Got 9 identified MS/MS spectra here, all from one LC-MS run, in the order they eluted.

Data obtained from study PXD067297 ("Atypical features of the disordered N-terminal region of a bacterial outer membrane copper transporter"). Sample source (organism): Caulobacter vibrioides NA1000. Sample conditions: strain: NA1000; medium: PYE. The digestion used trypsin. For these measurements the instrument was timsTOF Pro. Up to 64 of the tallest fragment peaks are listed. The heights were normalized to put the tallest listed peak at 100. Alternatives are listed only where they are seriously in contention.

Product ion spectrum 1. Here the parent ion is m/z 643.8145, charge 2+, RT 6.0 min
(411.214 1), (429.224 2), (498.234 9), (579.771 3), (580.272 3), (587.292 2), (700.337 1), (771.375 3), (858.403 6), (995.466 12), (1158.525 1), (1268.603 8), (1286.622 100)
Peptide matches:
  KYHSANGQPER (prob. 99%)
Chemical formula: C54H83N19O18
Backbone bonds with an ion: 5 of 10
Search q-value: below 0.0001
Taxon: Caulobacter vibrioides
Neutral mass: 1285.614 Da
Identified fragments:
(411.214 1) "b3-H2O", (429.224 2) "b3", (498.234 9) "y9++", (579.771 3) "y10++", (580.272 3) "y10++ isotope", (587.292 2) "b5", (700.337 1) "y6", (771.375 3) "y7", (858.403 6) "y8", (995.466 12) "y9", (1158.525 1) "y10", (1268.603 8) "?", (1286.622 100) "prec"

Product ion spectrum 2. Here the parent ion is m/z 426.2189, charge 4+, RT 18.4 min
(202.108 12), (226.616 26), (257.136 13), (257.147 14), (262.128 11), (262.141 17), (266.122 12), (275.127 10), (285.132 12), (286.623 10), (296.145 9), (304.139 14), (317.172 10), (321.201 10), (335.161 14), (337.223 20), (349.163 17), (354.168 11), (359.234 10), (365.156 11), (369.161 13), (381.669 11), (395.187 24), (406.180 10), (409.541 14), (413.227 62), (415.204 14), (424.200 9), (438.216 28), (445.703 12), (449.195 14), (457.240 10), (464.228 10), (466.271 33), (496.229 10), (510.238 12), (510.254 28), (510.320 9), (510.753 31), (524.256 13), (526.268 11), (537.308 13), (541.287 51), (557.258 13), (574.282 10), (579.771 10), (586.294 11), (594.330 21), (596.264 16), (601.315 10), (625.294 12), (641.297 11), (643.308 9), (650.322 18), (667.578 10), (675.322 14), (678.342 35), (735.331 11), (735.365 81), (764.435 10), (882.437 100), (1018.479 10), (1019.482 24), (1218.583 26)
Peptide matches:
  QLLEAGAHFGHQTHR (prob. 99%)
Chemical formula: C74H112N26O21
Backbone bonds with an ion: 9 of 14
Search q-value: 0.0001
Taxon: Caulobacter vibrioides
Neutral mass: 1700.846 Da
Identified fragments:
(202.108 12) "?", (226.616 26) "?", (257.136 13) "?", (257.147 14) "?", (262.128 11) "?", (262.141 17) "y4-H2O++", (266.122 12) "?", (275.127 10) "?", (285.132 12) "?", (286.623 10) "?", (296.145 9) "?", (304.139 14) "?", (317.172 10) "?", (321.201 10) "?", (335.161 14) "?", (337.223 20) "b3-H2O", (349.163 17) "?", (354.168 11) "?", (359.234 10) "?", (365.156 11) "?", (369.161 13) "?", (381.669 11) "?", (395.187 24) "?", (406.180 10) "?", (409.541 14) "?", (413.227 62) "y3", (415.204 14) "?", (424.200 9) "?", (438.216 28) "?", (445.703 12) "?", (449.195 14) "?", (457.240 10) "?", (464.228 10) "b13+++", (466.271 33) "b4-H2O", (496.229 10) "?", (510.238 12) "?", (510.254 28) "y8++", (510.320 9) "?", (510.753 31) "y8++ isotope", (524.256 13) "y4-NH3", (526.268 11) "?", (537.308 13) "b5-H2O", (541.287 51) "y4", (557.258 13) "?", (574.282 10) "y10++", (579.771 10) "?", (586.294 11) "?", (594.330 21) "b6-H2O", (596.264 16) "?", (601.315 10) "?", (625.294 12) "?", (641.297 11) "?", (643.308 9) "?", (650.322 18) "?", (667.578 10) "?", (675.322 14) "?", (678.342 35) "y5", (735.331 11) "?", (735.365 81) "y6", (764.435 10) "?", (882.437 100) "y7", (1018.479 10) "?", (1019.482 24) "y8", (1218.583 26) "y11"

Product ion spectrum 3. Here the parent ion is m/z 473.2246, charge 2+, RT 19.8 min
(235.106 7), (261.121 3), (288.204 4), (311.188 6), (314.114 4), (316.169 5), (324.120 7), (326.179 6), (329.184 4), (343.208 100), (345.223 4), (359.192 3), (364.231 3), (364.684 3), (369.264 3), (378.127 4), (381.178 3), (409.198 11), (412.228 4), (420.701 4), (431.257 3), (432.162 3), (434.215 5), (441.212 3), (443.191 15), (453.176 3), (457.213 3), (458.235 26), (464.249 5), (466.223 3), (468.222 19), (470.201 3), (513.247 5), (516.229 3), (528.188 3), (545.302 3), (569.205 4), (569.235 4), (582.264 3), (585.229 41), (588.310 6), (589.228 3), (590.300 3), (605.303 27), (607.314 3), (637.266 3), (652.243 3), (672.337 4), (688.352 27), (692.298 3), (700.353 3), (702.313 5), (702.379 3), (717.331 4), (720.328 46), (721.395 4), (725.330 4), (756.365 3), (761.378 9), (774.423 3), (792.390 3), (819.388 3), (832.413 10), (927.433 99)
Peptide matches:
  QPDFDPAR (prob. 99%)
Chemical formula: C41H60N12O14
Backbone bonds with an ion: 5 of 7
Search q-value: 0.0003
Taxon: Caulobacter vibrioides
Neutral mass: 944.435 Da
Identified fragments:
(235.106 7) "?", (261.121 3) "?", (288.204 4) "?", (311.188 6) "?", (314.114 4) "?", (316.169 5) "?", (324.120 7) "b3-NH3", (326.179 6) "y3-NH3", (329.184 4) "?", (343.208 100) "y3", (345.223 4) "?", (359.192 3) "?", (364.231 3) "?", (364.684 3) "?", (369.264 3) "?", (378.127 4) "int. DFD", (381.178 3) "?", (409.198 11) "y7++", (412.228 4) "?", (420.701 4) "?", (431.257 3) "?", (432.162 3) "?", (434.215 5) "?", (441.212 3) "y4-NH3", (443.191 15) "?", (453.176 3) "?", (457.213 3) "?", (458.235 26) "y4", (464.249 5) "?", (466.223 3) "?", (468.222 19) "?", (470.201 3) "b4-H2O", (513.247 5) "?", (516.229 3) "?", (528.188 3) "?", (545.302 3) "?", (569.205 4) "?", (569.235 4) "?", (582.264 3) "?", (585.229 41) "b5-H2O", (588.310 6) "?", (589.228 3) "?", (590.300 3) "?", (605.303 27) "y5", (607.314 3) "?", (637.266 3) "?", (652.243 3) "?", (672.337 4) "?", (688.352 27) "?", (692.298 3) "?", (700.353 3) "?", (702.313 5) "y6-H2O", (702.379 3) "?", (717.331 4) "?", (720.328 46) "y6", (721.395 4) "?", (725.330 4) "?", (756.365 3) "?", (761.378 9) "?", (774.423 3) "?", (792.390 3) "?", (819.388 3) "?", (832.413 10) "?", (927.433 99) "?"

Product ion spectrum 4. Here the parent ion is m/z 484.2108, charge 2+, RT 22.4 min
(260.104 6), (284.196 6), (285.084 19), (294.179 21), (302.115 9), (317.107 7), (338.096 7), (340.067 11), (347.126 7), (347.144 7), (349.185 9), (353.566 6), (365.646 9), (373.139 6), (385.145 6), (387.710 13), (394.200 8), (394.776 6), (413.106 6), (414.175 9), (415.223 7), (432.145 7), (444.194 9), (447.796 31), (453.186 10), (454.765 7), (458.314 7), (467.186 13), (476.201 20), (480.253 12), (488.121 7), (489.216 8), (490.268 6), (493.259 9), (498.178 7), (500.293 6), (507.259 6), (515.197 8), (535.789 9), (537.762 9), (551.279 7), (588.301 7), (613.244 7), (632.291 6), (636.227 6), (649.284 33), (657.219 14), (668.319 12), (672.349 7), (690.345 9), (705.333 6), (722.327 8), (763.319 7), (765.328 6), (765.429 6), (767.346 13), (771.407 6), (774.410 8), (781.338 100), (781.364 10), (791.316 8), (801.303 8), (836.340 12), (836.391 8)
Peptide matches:
  WDQEDFK (prob. 85%)
Chemical formula: C44H58N10O15
Backbone bonds with an ion: 3 of 6
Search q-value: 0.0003
Taxon: Caulobacter vibrioides
Neutral mass: 966.407 Da
Identified fragments:
(260.104 6) "?", (284.196 6) "?", (285.084 19) "?", (294.179 21) "y2", (302.115 9) "b2", (317.107 7) "?", (338.096 7) "?", (340.067 11) "?", (347.126 7) "?", (347.144 7) "?", (349.185 9) "?", (353.566 6) "?", (365.646 9) "?", (373.139 6) "?", (385.145 6) "?", (387.710 13) "?", (394.200 8) "?", (394.776 6) "?", (413.106 6) "?", (414.175 9) "?", (415.223 7) "?", (432.145 7) "?", (444.194 9) "?", (447.796 31) "?", (453.186 10) "?", (454.765 7) "?", (458.314 7) "?", (467.186 13) "?", (476.201 20) "?", (480.253 12) "?", (488.121 7) "?", (489.216 8) "?", (490.268 6) "?", (493.259 9) "?", (498.178 7) "?", (500.293 6) "?", (507.259 6) "?", (515.197 8) "?", (535.789 9) "?", (537.762 9) "?", (551.279 7) "?", (588.301 7) "?", (613.244 7) "?", (632.291 6) "?", (636.227 6) "?", (649.284 33) "y5-NH3", (657.219 14) "b5-NH3", (668.319 12) "?", (672.349 7) "?", (690.345 9) "?", (705.333 6) "?", (722.327 8) "?", (763.319 7) "y6-H2O", (765.328 6) "?", (765.429 6) "?", (767.346 13) "?", (771.407 6) "?", (774.410 8) "?", (781.338 100) "y6", (781.364 10) "?", (791.316 8) "?", (801.303 8) "?", (836.340 12) "?", (836.391 8) "?"

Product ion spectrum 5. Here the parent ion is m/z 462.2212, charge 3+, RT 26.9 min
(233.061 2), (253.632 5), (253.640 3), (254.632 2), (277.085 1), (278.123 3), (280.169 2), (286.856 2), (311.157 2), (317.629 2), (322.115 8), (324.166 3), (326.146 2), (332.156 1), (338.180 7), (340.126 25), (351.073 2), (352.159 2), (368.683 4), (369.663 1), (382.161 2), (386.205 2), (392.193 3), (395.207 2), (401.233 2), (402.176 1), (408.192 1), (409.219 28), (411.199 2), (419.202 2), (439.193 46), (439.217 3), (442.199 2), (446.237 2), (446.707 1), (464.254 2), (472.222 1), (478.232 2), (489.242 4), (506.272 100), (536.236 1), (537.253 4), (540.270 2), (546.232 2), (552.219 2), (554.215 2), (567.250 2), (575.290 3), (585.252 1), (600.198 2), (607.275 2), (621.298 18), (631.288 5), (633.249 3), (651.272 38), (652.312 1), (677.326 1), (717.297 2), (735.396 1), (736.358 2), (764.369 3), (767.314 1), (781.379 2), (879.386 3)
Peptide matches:
  DSHVPDIDPAYR (prob. 99%)
Chemical formula: C60H89N17O21
Backbone bonds with an ion: 7 of 11
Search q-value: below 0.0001
Taxon: Caulobacter vibrioides
Neutral mass: 1383.642 Da
Identified fragments:
(233.061 2) "?", (253.632 5) "?", (253.640 3) "y4++", (254.632 2) "?", (277.085 1) "?", (278.123 3) "?", (280.169 2) "?", (286.856 2) "?", (311.157 2) "y5++", (317.629 2) "?", (322.115 8) "b3-H2O", (324.166 3) "int. SHV", (326.146 2) "?", (332.156 1) "?", (338.180 7) "y2", (340.126 25) "b3", (351.073 2) "?", (352.159 2) "?", (368.683 4) "?", (369.663 1) "?", (382.161 2) "?", (386.205 2) "?", (392.193 3) "y3-NH3", (395.207 2) "?", (401.233 2) "?", (402.176 1) "?", (408.192 1) "?", (409.219 28) "y3", (411.199 2) "a4", (419.202 2) "?", (439.193 46) "b4", (439.217 3) "?", (442.199 2) "?", (446.237 2) "?", (446.707 1) "?", (464.254 2) "?", (472.222 1) "?", (478.232 2) "?", (489.242 4) "y4-NH3", (506.272 100) "y4", (536.236 1) "?", (537.253 4) "?", (540.270 2) "?", (546.232 2) "?", (552.219 2) "?", (554.215 2) "?", (567.250 2) "?", (575.290 3) "?", (585.252 1) "?", (600.198 2) "?", (607.275 2) "?", (621.298 18) "y5", (631.288 5) "?", (633.249 3) "?", (651.272 38) "b6", (652.312 1) "?", (677.326 1) "?", (717.297 2) "?", (735.396 1) "?", (736.358 2) "?", (764.369 3) "?", (767.314 1) "?", (781.379 2) "?", (879.386 3) "b8"

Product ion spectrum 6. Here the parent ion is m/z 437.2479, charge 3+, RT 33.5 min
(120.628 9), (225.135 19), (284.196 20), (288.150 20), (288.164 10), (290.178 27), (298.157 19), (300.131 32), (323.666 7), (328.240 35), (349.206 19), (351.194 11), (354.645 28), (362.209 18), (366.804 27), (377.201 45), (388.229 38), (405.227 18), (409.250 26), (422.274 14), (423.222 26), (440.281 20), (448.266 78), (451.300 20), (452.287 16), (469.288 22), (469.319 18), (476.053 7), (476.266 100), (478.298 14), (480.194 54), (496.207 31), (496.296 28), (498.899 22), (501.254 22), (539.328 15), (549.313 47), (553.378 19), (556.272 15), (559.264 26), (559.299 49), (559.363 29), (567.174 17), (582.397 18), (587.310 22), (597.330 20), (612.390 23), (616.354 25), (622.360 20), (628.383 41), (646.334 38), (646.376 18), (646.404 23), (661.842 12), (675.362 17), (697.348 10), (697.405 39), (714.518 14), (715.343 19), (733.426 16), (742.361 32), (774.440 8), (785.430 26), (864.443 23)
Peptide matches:
  RYGVTSSLIWK (prob. 98%)
Chemical formula: C61H96N16O16
Backbone bonds with an ion: 5 of 10
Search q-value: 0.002
Taxon: Caulobacter vibrioides
Neutral mass: 1308.722 Da
Identified fragments:
(120.628 9) "?", (225.135 19) "?", (284.196 20) "?", (288.150 20) "?", (288.164 10) "?", (290.178 27) "?", (298.157 19) "?", (300.131 32) "?", (323.666 7) "b6-H2O++", (328.240 35) "?", (349.206 19) "a3", (351.194 11) "?", (354.645 28) "?", (362.209 18) "?", (366.804 27) "?", (377.201 45) "b3", (388.229 38) "?", (405.227 18) "?", (409.250 26) "?", (422.274 14) "?", (423.222 26) "?", (440.281 20) "?", (448.266 78) "a4", (451.300 20) "?", (452.287 16) "?", (469.288 22) "?", (469.319 18) "?", (476.053 7) "?", (476.266 100) "b4", (478.298 14) "?", (480.194 54) "?", (496.207 31) "?", (496.296 28) "?", (498.899 22) "?", (501.254 22) "?", (539.328 15) "?", (549.313 47) "?", (553.378 19) "?", (556.272 15) "?", (559.264 26) "?", (559.299 49) "b5-H2O", (559.363 29) "y4", (567.174 17) "?", (582.397 18) "?", (587.310 22) "?", (597.330 20) "?", (612.390 23) "?", (616.354 25) "?", (622.360 20) "?", (628.383 41) "y5-H2O", (646.334 38) "b6-H2O", (646.376 18) "?", (646.404 23) "y5", (661.842 12) "?", (675.362 17) "?", (697.348 10) "?", (697.405 39) "?", (714.518 14) "?", (715.343 19) "?", (733.426 16) "y6", (742.361 32) "?", (774.440 8) "?", (785.430 26) "?", (864.443 23) "?"

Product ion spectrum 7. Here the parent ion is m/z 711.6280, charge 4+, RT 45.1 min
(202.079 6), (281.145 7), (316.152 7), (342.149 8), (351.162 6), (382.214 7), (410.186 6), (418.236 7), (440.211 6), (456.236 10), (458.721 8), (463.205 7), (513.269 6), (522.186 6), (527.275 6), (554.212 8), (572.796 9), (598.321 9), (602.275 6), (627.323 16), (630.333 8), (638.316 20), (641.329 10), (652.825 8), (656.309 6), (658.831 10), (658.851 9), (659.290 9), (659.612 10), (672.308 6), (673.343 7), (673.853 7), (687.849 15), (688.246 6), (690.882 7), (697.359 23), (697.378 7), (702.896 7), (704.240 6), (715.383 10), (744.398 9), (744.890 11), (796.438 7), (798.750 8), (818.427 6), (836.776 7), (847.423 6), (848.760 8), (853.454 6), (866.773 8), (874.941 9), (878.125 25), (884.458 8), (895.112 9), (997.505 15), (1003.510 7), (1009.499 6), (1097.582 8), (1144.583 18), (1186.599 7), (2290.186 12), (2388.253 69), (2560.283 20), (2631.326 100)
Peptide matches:
  LVAGDPVSGHRPSVDVLFNSVAHAVGDK (prob. 90%)
Chemical formula: C125H199N37O39
Backbone bonds with an ion: 9 of 27
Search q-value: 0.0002
Taxon: Caulobacter vibrioides
Neutral mass: 2842.483 Da
Identified fragments:
(202.079 6) "?", (281.145 7) "?", (316.152 7) "?", (342.149 8) "?", (351.162 6) "?", (382.214 7) "?", (410.186 6) "?", (418.236 7) "y4", (440.211 6) "?", (456.236 10) "b5", (458.721 8) "?", (463.205 7) "?", (513.269 6) "?", (522.186 6) "?", (527.275 6) "?", (554.212 8) "?", (572.796 9) "y11++", (598.321 9) "?", (602.275 6) "?", (627.323 16) "?", (630.333 8) "?", (638.316 20) "?", (641.329 10) "?", (652.825 8) "?", (656.309 6) "?", (658.831 10) "?", (658.851 9) "?", (659.290 9) "?", (659.612 10) "?", (672.308 6) "?", (673.343 7) "?", (673.853 7) "?", (687.849 15) "?", (688.246 6) "?", (690.882 7) "?", (697.359 23) "y7", (697.378 7) "?", (702.896 7) "?", (704.240 6) "?", (715.383 10) "?", (744.398 9) "b15++", (744.890 11) "?", (796.438 7) "y8", (798.750 8) "?", (818.427 6) "?", (836.776 7) "?", (847.423 6) "?", (848.760 8) "?", (853.454 6) "?", (866.773 8) "?", (874.941 9) "?", (878.125 25) "?", (884.458 8) "?", (895.112 9) "?", (997.505 15) "y10", (1003.510 7) "?", (1009.499 6) "?", (1097.582 8) "?", (1144.583 18) "y11", (1186.599 7) "?", (2290.186 12) "?", (2388.253 69) "y23", (2560.283 20) "y25", (2631.326 100) "y26"

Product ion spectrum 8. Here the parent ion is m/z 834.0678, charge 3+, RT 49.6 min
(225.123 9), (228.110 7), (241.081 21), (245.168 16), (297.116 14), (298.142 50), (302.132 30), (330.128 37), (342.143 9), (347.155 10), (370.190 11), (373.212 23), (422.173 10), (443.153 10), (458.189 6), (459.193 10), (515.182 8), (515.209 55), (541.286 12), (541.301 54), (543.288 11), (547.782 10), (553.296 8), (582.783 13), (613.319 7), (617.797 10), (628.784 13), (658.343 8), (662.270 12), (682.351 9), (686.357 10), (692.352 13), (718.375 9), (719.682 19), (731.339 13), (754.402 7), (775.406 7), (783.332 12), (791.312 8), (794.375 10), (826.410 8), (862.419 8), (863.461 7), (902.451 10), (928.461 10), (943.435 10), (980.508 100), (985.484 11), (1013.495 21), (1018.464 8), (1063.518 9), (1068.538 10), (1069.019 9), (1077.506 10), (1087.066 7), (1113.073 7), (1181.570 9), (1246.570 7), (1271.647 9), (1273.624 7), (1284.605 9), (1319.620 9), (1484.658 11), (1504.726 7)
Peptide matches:
  [Acetyl]-TDAQGFDALASLSSNPEAAAPAEPK (prob. 90%)
Chemical formula: C107H166N28O41
Backbone bonds with an ion: 10 of 24
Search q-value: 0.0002
Taxon: Caulobacter vibrioides
Neutral mass: 2499.182 Da
Identified fragments:
(225.123 9) "?", (228.110 7) "?", (241.081 21) "b2-H2O", (245.168 16) "?", (297.116 14) "?", (298.142 50) "int. PEA", (302.132 30) "a3", (330.128 37) "b3", (342.143 9) "?", (347.155 10) "?", (370.190 11) "?", (373.212 23) "y3", (422.173 10) "?", (443.153 10) "?", (458.189 6) "b4", (459.193 10) "?", (515.182 8) "?", (515.209 55) "b5", (541.286 12) "?", (541.301 54) "y5", (543.288 11) "?", (547.782 10) "y11++", (553.296 8) "?", (582.783 13) "y12-NH3++", (613.319 7) "?", (617.797 10) "?", (628.784 13) "?", (658.343 8) "?", (662.270 12) "b6", (682.351 9) "y14-H2O++", (686.357 10) "?", (692.352 13) "?", (718.375 9) "?", (719.682 19) "?", (731.339 13) "?", (754.402 7) "y8", (775.406 7) "?", (783.332 12) "?", (791.312 8) "?", (794.375 10) "?", (826.410 8) "?", (862.419 8) "?", (863.461 7) "?", (902.451 10) "?", (928.461 10) "?", (943.435 10) "?", (980.508 100) "y10", (985.484 11) "?", (1013.495 21) "y21-NH3++", (1018.464 8) "?", (1063.518 9) "?", (1068.538 10) "?", (1069.019 9) "?", (1077.506 10) "y11-NH3", (1087.066 7) "?", (1113.073 7) "?", (1181.570 9) "y12", (1246.570 7) "?", (1271.647 9) "?", (1273.624 7) "?", (1284.605 9) "?", (1319.620 9) "b13", (1484.658 11) "?", (1504.726 7) "?"

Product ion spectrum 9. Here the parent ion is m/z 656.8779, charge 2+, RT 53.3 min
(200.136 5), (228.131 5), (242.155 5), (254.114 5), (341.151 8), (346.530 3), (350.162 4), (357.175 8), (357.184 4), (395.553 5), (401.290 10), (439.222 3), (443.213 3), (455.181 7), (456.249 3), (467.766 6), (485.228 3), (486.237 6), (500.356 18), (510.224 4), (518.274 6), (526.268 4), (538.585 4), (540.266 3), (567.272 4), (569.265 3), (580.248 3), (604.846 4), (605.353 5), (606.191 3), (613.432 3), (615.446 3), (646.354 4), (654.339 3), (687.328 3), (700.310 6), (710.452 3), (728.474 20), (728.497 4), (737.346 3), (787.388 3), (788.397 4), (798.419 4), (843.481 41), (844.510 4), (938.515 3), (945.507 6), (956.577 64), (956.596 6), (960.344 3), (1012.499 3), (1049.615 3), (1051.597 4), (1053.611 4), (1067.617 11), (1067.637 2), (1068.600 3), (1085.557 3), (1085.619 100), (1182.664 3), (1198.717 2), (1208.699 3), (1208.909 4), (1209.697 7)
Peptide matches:
  NIELDDLVLLR (prob. 99%)
Chemical formula: C58H101N15O19
Backbone bonds with an ion: 8 of 10
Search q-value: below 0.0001
Taxon: Caulobacter vibrioides
Neutral mass: 1311.741 Da
Identified fragments:
(200.136 5) "a2", (228.131 5) "b2", (242.155 5) "?", (254.114 5) "?", (341.151 8) "?", (346.530 3) "?", (350.162 4) "?", (357.175 8) "b3", (357.184 4) "?", (395.553 5) "?", (401.290 10) "y3", (439.222 3) "?", (443.213 3) "int. DDLV", (455.181 7) "?", (456.249 3) "?", (467.766 6) "?", (485.228 3) "?", (486.237 6) "?", (500.356 18) "y4", (510.224 4) "?", (518.274 6) "?", (526.268 4) "?", (538.585 4) "?", (540.266 3) "?", (567.272 4) "b5-H2O", (569.265 3) "?", (580.248 3) "?", (604.846 4) "?", (605.353 5) "?", (606.191 3) "?", (613.432 3) "y5", (615.446 3) "?", (646.354 4) "?", (654.339 3) "?", (687.328 3) "?", (700.310 6) "b6", (710.452 3) "y6-H2O", (728.474 20) "y6", (728.497 4) "?", (737.346 3) "?", (787.388 3) "?", (788.397 4) "?", (798.419 4) "?", (843.481 41) "y7", (844.510 4) "?", (938.515 3) "?", (945.507 6) "?", (956.577 64) "y8", (956.596 6) "?", (960.344 3) "?", (1012.499 3) "?", (1049.615 3) "?", (1051.597 4) "?", (1053.611 4) "?", (1067.617 11) "y9-H2O", (1067.637 2) "?", (1068.600 3) "y9-NH3", (1085.557 3) "?", (1085.619 100) "y9", (1182.664 3) "?", (1198.717 2) "y10", (1208.699 3) "?", (1208.909 4) "?", (1209.697 7) "?"